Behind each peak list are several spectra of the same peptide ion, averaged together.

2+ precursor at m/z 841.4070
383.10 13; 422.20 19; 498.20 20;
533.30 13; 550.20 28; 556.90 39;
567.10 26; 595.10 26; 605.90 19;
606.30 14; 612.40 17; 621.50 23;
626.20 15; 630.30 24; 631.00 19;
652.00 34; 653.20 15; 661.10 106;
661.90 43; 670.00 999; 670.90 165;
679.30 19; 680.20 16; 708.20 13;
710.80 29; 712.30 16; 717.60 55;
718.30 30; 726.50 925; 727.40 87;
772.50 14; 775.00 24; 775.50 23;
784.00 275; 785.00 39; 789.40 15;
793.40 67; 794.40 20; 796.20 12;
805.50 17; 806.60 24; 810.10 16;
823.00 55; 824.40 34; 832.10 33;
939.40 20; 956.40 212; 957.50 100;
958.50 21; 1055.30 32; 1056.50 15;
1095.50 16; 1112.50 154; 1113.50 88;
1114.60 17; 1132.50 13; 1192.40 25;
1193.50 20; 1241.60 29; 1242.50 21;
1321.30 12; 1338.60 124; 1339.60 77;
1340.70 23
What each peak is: 670.00 y11^2; 726.50 y12^2; 784.00 y13^2; 956.40 y7; 1112.50 y9; 1338.60 y11; 957.50 y7 isotope; 1113.50 y9 isotope; 1339.60 y11 isotope; 793.40 y6; 556.90 y9^2; 1241.60 y10; 550.20 y4; 621.50 y10^2; 794.40 y6 isotope; 679.30 y5; 422.20 y3
Likeliest peptide: DDLPEGVYNEQFKK
Confidence in the match: 98%
Other candidates: -
Mods: none
Formula: C75H112N18O26
Theoretical neutral mass: 1680.7995 Da
Bond coverage: 10 of 13
Taxon: Escherichia coli
Order not shown by the fragments: G6-V7, F12-K14

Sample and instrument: Source organism: Escherichia coli. Ions fragmented via CID. Expect fragment mass errors of up to 0.5 m/z.